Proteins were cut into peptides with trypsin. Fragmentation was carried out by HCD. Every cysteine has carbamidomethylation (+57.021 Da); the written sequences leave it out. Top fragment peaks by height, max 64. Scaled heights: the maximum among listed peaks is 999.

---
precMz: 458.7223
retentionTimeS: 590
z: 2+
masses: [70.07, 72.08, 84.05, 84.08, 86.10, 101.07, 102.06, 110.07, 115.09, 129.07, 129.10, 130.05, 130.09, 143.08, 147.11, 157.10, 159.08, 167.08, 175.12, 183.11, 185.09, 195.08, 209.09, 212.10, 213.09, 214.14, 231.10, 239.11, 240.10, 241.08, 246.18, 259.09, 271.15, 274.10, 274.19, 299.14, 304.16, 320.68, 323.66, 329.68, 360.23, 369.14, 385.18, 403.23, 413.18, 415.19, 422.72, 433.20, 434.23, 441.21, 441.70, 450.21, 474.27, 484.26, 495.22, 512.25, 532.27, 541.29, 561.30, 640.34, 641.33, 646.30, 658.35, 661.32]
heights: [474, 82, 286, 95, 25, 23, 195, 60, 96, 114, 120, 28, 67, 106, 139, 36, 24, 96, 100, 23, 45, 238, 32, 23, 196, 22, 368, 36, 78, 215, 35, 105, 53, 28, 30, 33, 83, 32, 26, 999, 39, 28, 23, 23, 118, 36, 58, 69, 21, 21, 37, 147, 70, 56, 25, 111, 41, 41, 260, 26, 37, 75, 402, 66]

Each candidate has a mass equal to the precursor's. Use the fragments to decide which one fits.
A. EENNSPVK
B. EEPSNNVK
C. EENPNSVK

Option B: EEPSNNVK. Looking at matched b and y ions, we get 5 for A, 8 for B and 5 for C.

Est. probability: 99%
Interpreted peaks: 147.11 (y1); 246.18 (y2); 360.23 (y3); 474.27 (y4); 561.30 (y5); 658.35 (y6); 329.68 (y6^2); 259.09 (b2); 129.10 (y1-H2O); 130.09 (y1-NH3); 640.34 (y6-H2O); 641.33 (y6-NH3); 241.08 (b2-H2O); 102.06 (a1); 231.10 (a2); 450.21 (parent-NH3^2); 157.10 (internal PS-CO); 167.08 (internal PS-H2O); 185.09 (internal PS); 299.14 (internal PSN); 413.18 (internal PSNN); 415.19 (internal SNNV); 512.25 (internal PSNNV); 70.07 (P immonium); 72.08 (V immonium); 84.05 (E-H2O immonium); 84.08 (K-NH3 immonium)